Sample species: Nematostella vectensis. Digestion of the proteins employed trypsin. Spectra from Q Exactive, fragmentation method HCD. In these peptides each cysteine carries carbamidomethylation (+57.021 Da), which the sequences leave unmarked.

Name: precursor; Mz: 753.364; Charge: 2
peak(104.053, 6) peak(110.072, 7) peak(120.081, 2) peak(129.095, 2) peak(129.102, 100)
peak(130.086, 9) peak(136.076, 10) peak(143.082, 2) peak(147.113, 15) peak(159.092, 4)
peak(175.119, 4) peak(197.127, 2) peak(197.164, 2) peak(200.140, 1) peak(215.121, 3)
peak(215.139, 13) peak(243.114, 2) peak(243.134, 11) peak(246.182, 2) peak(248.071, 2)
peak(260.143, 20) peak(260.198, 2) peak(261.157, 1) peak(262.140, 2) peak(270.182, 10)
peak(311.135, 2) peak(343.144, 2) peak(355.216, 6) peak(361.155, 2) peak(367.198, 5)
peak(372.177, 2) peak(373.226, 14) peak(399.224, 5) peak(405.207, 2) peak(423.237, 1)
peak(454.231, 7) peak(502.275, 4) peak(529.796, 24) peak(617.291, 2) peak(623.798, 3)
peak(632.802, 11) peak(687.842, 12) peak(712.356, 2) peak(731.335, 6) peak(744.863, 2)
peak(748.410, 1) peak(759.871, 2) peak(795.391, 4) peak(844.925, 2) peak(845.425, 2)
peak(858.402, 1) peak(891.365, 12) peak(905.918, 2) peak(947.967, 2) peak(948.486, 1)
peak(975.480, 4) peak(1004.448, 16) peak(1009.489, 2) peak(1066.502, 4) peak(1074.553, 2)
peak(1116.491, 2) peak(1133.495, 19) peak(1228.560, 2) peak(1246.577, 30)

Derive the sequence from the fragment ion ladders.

The precursor at m/z 753.364 with charge 2+ has a neutral mass of 1504.713 Da.

Start at 19.018 (water plus a proton) and follow the y series from the C-terminus:
y1 147.113: +128.095 = K
y3 367.198: +220.085 = possibly G + Y (order not shown)
y4 454.231: +87.033 = S
y5 617.291: +163.060 = Y
y6 731.335: +114.044 = N
y7 891.365: +160.030 = C(+57.02)
y8 1004.448: +113.083 = L/I
y9 1133.495: +129.047 = E
y10 1246.577: +113.082 = L/I
Interval from the last y ion to the full peptide (MH+): 259.14 = possibly K + M (order not shown)

b ladder, read from the N-terminal end, beginning with a proton (1.007):
b2 260.143: +259.136 = possibly K + M (order not shown)
b3 373.226: +113.083 = L/I
b4 502.275: +129.049 = E

That gives [259.136]LELCNYS[220.085]K; these steps do not settle the rest. L stands for leucine or isoleucine, which have the same mass.

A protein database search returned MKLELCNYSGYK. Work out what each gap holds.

MK accounts for the 259.136 gap (calc. 259.135).
GY accounts for the 220.085 gap (calc. 220.085).
Total: 1504.705 Da calculated, 1504.713 Da from the precursor.

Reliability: fairly confident
Fragment assignments: imm(M) (104.053); y_1-H2O (129.102); y_1-NH3 (130.086); imm(Y) (136.076); y_1 (147.113); int. LE-CO (215.139); b_2-NH3 (243.114); int. LE (243.134); b_2 (260.143); b_3-H2O (355.216); y_3 (367.198); b_3 (373.226); y_4 (454.231); b_4 (502.275); y_5 (617.291); y_10++ (623.798); y_11++ (687.842); y_6 (731.335); y_7 (891.365); y_8 (1004.448); y_9 (1133.495); y_10-H2O (1228.560); y_10 (1246.577)